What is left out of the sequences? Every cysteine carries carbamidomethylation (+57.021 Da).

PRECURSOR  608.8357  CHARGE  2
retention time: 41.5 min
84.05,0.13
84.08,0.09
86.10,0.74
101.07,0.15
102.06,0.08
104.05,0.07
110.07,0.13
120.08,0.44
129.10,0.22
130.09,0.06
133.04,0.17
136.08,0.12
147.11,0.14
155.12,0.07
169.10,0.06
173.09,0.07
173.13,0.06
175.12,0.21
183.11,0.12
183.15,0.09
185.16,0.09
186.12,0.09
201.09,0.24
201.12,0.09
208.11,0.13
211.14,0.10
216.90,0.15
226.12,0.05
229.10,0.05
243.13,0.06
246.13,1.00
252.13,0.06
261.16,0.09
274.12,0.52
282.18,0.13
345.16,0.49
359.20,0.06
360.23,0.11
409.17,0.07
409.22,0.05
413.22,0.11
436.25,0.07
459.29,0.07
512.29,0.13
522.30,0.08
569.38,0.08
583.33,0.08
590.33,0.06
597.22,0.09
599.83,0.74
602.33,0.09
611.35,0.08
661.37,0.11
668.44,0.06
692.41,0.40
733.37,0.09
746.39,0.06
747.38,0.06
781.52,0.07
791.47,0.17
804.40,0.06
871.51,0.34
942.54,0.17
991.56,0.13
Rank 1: QPAEVGLLSFR
Confidence: 0.99
Mods: none | Formula: C55H89N15O16 | Calculated mass: 1215.6612 Da | Explained intensity: 35% | Cleavages seen: 6 of 10 | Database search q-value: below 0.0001
Assignments:
E-H2O immonium	84.05
L/I immonium	86.10
a1	101.07
E immonium	102.06
F immonium	120.08
y1	175.12
b2-H2O	208.11
b2	226.12
b4-NH3	409.17
y3	409.22
y4	522.30
prec-H2O 2+	599.83
y6	692.41
y7	791.47
y9	991.56

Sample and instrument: The biological source of the sample is Giardia duodenalis assemblage B. The sample: strain: WBC6; material: trophozoites; genotype: wild type (untransfected); medium: modified TYI-S-33. The peptides result from digestion with trypsin. Instrument: Q Exactive HF; fragmentation: HCD.